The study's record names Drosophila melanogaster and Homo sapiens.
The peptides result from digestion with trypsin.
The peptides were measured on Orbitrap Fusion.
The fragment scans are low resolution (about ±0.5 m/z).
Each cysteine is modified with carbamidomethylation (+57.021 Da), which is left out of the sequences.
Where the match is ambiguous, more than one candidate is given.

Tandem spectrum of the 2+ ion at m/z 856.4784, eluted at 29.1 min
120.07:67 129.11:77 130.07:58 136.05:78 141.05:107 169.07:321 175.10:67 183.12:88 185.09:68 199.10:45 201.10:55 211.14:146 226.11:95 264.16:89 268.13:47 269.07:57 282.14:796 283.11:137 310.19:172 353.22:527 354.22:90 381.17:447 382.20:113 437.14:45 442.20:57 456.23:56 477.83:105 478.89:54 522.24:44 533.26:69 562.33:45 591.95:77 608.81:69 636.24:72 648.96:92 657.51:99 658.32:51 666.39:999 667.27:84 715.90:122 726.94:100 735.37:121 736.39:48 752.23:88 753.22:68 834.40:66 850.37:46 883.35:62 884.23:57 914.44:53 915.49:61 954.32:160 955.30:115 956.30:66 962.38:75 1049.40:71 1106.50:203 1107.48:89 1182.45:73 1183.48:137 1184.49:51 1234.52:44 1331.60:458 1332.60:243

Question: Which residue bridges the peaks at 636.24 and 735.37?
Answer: The residue mass of valine (V) is 99.07, which matches the gap of 99.13.

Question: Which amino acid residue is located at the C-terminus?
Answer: The residue is arginine (R).

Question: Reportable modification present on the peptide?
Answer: The answer is no.

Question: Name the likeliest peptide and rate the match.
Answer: APLVPQGSQVVNSLFR, almost certain, 99%

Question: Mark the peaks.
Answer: immonium F = 120.07, a2 = 141.05, b2 = 169.07, y1 = 175.10, b3-H2O = 264.16, b3 = 282.14, a4 = 353.22, b4 = 381.17, b4 M+1 = 382.20, y4 = 522.24, y11-H2O^2 = 608.81, y5 = 636.24, y12-H2O^2 = 657.51, y12^2 = 666.39, y13^2 = 715.90, y6 = 735.37, y6 M+1 = 736.39, y7 = 834.40, a9 = 850.37, y8 = 962.38, y9 = 1049.40, y10 = 1106.50, y10 M+1 = 1107.48, y11 = 1234.52, y12 = 1331.60, y12 M+1 = 1332.60

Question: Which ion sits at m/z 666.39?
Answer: The m/z 666.39 peak is y12^2, meaning the last 12 residues (PQGSQVVNSLFR), charge 2+.

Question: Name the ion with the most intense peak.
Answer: The peak at m/z 666.39 is y12^2: the last 12 residues (PQGSQVVNSLFR), charge 2+.

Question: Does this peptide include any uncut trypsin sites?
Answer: No site was missed.

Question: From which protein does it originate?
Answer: Inositol-3-phosphate synthase (Inos, O97477, Drosophila melanogaster), residues 472 to 487.